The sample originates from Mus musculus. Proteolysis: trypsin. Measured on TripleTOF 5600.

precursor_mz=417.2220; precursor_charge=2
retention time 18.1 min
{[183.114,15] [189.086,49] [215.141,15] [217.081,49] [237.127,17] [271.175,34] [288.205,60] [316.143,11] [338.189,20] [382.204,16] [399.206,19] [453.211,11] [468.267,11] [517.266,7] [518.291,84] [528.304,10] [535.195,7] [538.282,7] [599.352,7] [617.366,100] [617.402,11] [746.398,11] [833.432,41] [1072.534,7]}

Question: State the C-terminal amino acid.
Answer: Arginine (R)

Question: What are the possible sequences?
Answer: SEVTELR
Conf.: 98%
Lower-ranked matches: -

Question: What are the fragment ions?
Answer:
189.086,a2
217.081,b2
271.175,y2-17
288.205,y2
518.291,y4
599.352,y5-18
617.366,y5
746.398,y6
833.432,p

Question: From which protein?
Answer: Insulin receptor-related protein (Insrr, Q9WTL4), residues 37 to 43; the same sequence is also encoded elsewhere (other genes: 1).

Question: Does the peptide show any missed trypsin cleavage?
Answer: Missed cleavages: none.